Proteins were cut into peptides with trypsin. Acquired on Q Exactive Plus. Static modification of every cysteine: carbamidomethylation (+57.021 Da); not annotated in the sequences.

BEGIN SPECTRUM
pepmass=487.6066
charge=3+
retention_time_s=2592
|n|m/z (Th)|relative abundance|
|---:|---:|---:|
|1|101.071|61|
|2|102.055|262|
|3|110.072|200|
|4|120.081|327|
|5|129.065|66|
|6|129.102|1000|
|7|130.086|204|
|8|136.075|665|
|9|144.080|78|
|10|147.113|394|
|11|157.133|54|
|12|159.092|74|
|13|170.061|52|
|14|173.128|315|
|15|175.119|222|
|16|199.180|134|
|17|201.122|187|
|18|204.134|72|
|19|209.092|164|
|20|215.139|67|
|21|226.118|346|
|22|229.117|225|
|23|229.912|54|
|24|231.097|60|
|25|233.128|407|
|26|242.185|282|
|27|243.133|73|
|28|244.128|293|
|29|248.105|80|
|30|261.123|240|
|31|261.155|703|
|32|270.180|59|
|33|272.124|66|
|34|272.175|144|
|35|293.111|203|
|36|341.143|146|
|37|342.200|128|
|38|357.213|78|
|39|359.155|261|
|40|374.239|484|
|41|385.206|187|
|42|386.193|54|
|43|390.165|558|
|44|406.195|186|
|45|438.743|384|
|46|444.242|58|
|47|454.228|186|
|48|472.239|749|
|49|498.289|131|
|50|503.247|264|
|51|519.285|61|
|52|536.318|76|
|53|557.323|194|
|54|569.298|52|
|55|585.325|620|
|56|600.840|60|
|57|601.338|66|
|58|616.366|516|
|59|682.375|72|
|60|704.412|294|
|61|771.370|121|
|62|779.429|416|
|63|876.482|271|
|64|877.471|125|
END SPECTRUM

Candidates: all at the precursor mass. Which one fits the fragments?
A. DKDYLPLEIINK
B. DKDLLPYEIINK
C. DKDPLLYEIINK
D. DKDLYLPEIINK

Chosen: B (DKDLLPYEIINK). Matched b and y ion counts: 7 for A, 12 for B, 10 for C and 9 for D.

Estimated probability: 99%
Fragment annotation: 102.055 imm. E | 129.102 y1-H2O | 130.086 y1-NH3 | 136.075 imm. Y | 147.113 y1 | 201.122 internal-DL-CO | 215.139 internal-EI-CO | 226.118 b2-H2O | 229.117 internal-DL | 233.128 internal-PY-CO | 243.133 internal-EI | 244.128 b2 | 261.123 internal-PY | 261.155 y2 | 293.111 internal-YE | 341.143 b3-H2O | 342.200 internal-DLL | 357.213 y3-NH3 | 359.155 b3 | 374.239 y3 | 390.165 internal-PYE | 406.195 internal-YEI | 438.743 y7++ | 444.242 a4 | 454.228 b4-H2O | 472.239 b4 | 503.247 internal-LPYE | 585.325 b5 | 616.366 y5 | 682.375 b6 | 779.429 y6 | 876.482 y7